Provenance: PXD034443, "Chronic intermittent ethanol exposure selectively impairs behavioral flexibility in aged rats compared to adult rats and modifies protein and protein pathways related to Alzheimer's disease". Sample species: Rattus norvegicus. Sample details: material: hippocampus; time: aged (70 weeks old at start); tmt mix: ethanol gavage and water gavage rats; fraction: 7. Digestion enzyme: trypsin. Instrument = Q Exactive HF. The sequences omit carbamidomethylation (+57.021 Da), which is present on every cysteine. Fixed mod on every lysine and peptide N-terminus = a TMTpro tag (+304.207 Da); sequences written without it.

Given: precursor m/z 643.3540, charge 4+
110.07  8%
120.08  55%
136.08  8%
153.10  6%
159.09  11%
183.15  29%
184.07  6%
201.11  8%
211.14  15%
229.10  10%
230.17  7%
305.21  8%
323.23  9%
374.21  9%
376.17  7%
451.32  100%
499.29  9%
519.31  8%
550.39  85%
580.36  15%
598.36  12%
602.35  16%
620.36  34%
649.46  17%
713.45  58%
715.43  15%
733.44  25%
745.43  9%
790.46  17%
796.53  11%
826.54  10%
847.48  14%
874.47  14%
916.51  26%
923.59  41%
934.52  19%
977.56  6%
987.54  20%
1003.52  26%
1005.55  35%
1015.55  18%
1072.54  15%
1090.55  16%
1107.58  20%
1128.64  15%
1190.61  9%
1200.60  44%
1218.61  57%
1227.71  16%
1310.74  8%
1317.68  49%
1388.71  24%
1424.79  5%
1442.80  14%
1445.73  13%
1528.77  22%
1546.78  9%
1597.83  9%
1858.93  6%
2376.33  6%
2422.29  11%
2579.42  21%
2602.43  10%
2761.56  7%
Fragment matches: 451.32 -> y1, 550.39 -> y2, 649.46 -> y3, 796.53 -> y4, 499.29 -> b2, 598.36 -> b3, 745.43 -> b4, 874.47 -> b5, 1003.52 -> b6, 1090.55 -> b7, 1218.61 -> b8, 1317.68 -> b9, 1388.71 -> b10, 1445.73 -> b11, 1546.78 -> b12, 1072.54 -> b7-H2O, 1200.60 -> b8-H2O, 1528.77 -> b12-H2O, 1190.61 -> a8, 201.11 -> PM-CO internal, 229.10 -> PM internal, 376.17 -> PMF internal, 110.07 -> imm(H), 120.08 -> imm(F), 305.21 -> cleaved tag
Likeliest peptide: GHVFEESQVAGTPMFVVK (very strong)
Modifications: only the fixed ones
Molecular formula: C105[13C]14H186N24[15N]4O32S
Monoisotopic mass: 2569.3860 Da
Share of listed intensity explained: 50%
Bond coverage: 15 of 17
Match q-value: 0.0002
Neutral mass: 2569.387 Da